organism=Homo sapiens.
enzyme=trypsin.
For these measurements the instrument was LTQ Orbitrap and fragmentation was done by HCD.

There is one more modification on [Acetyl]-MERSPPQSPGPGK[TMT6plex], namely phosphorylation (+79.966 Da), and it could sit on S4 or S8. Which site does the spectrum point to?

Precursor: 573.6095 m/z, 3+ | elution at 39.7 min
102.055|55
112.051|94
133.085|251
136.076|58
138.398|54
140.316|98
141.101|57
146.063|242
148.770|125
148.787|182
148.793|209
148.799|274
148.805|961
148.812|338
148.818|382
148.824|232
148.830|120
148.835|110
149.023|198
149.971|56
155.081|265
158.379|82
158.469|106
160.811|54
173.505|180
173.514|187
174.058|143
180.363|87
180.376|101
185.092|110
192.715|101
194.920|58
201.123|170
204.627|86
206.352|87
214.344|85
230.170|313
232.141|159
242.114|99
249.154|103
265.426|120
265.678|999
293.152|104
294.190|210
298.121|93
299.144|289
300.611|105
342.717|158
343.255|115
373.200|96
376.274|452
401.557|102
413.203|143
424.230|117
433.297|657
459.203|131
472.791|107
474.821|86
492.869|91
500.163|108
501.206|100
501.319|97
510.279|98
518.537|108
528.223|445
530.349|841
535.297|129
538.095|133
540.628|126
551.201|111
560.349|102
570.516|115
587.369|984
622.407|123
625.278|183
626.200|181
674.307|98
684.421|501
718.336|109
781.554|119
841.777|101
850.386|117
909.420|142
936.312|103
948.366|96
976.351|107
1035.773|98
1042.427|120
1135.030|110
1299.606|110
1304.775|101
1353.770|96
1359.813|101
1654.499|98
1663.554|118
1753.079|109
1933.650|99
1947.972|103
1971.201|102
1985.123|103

A fit to b4 at 626.200 and b7 at 948.366 is obtained with S4 and not with S8. The position is S4, as in [Acetyl]-MERS[Phospho]PPQSPGPGK[TMT6plex].

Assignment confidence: near certain, 99%
Fragment assignments:
| m/z | ion |
|---|---|
| 102.055 | immonium E |
| 146.063 | a1 |
| 174.058 | b1 |
| 230.170 | whole tag |
| 242.114 | internal-SPG |
| 265.678 | y3^2+ |
| 294.190 | y4^2+ |
| 342.717 | y5^2+ |
| 376.274 | y1 |
| 433.297 | y2 |
| 459.203 | b3 |
| 528.223 | b4-H3PO4 |
| 530.349 | y3 |
| 587.369 | y4 |
| 625.278 | b5-H3PO4 |
| 626.200 | b4 |
| 684.421 | y5 |
| 850.386 | b7-H3PO4 |
| 948.366 | b7 |